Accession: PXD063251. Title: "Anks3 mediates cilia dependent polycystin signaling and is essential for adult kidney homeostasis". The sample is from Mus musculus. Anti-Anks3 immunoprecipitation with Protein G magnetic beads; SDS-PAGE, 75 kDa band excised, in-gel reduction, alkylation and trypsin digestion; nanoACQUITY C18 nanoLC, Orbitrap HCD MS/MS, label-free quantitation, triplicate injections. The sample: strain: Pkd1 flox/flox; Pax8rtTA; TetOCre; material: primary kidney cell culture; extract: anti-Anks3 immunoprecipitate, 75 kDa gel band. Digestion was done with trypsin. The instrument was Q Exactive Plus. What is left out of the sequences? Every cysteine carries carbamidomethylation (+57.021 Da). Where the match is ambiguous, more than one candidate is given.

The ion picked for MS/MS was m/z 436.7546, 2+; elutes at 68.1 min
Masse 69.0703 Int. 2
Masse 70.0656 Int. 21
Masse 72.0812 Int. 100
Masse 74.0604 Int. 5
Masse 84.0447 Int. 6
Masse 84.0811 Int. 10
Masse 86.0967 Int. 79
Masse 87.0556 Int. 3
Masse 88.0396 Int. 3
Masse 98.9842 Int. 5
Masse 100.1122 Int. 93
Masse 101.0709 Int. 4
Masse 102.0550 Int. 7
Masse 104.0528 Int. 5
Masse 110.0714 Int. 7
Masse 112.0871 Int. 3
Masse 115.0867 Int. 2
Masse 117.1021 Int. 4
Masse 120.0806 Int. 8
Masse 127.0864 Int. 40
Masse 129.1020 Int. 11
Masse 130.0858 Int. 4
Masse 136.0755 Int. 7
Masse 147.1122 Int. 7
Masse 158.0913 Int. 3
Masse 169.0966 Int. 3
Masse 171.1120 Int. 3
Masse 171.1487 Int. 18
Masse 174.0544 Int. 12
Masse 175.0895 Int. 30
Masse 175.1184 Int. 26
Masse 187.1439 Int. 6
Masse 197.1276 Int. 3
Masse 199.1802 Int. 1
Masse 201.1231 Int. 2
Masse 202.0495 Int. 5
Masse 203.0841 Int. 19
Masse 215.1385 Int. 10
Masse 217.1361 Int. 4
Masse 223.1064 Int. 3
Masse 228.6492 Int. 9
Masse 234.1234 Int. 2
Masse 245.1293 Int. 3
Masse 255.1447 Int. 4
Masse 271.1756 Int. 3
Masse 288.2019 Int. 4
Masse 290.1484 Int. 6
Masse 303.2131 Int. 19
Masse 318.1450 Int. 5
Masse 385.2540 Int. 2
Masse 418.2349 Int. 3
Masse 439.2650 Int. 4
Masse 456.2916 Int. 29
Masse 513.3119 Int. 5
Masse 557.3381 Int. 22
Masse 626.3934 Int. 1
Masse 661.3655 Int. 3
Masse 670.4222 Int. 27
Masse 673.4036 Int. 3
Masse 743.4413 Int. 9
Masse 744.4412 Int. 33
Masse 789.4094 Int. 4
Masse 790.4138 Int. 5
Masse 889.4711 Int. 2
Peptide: AMITPALR
Confidence: high
Modifications: none | Monoisotopic mass: 871.4950 Da | Mass error: -0.4 ppm | From protein: S-adenosyl-L-methionine-dependent tRNA 4-demethylwyosine synthase TYW1 (Tyw1, Q8BJM7) | Location: 343-350 | Species: Mus musculus | Measured neutral mass: 871.495 Da
Peak annotations: 70.0656 P immonium, 74.0604 T immonium, 86.0967 L/I immonium, 104.0528 M immonium, 112.0871 R-NH3 immonium, 158.0913 y1-NH3, 175.0895 a2, 175.1184 y1, 203.0841 b2, 228.6492 y4 2+, 271.1756 y2-NH3, 288.2019 y2, 439.2650 y4-NH3, 456.2916 y4, 557.3381 y5, 670.4222 y6